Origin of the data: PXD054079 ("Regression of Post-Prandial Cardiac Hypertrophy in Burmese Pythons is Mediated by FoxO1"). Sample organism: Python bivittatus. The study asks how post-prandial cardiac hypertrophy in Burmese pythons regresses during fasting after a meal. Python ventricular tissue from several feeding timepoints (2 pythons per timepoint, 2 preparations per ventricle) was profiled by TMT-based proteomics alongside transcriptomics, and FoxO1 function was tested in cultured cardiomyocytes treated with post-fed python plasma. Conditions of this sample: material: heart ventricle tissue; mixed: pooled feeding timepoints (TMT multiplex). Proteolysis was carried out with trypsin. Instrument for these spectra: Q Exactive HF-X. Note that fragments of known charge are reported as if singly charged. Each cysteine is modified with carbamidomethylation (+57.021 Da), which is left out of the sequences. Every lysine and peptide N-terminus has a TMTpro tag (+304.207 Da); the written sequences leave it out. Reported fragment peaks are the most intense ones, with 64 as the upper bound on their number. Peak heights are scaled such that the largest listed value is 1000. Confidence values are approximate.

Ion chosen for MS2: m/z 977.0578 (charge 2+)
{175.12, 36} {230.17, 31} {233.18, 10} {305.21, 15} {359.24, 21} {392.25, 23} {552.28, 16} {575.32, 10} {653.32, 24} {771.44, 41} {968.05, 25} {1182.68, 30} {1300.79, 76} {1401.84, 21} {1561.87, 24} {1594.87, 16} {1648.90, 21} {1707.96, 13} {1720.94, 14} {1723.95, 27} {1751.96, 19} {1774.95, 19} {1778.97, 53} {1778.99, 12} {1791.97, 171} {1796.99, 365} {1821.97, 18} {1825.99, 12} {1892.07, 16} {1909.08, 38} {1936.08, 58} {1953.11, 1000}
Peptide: SCTPKPVSELAR
Confidence: secure, 99%
Elemental formula: C72[13C]14H147N19[15N]4O25S | Precursor mass error: +0.0 ppm | Cleavages seen: 8 of 11 | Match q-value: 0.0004 | From protein: C-1-tetrahydrofolate synthase, cytoplasmic (MTHFD1, A0A9F2REN4) | Position in protein: 100-111 | Protein's organism: Python bivittatus | Order not shown by the fragments: P4-K5, P6-V7, S8-E9
Ion assignments: 175.12 = y1, 305.21 = intact tag, 359.24 = y3, 392.25 = b1, 552.28 = b2, 575.32 = y5, 653.32 = b3, 771.44 = y7, 968.05 = prec-H2O++, 1182.68 = b5, 1300.79 = y9, 1401.84 = y10, 1561.87 = y11, 1594.87 = b9, 1707.96 = b10, 1778.99 = b11, 1953.11 = prec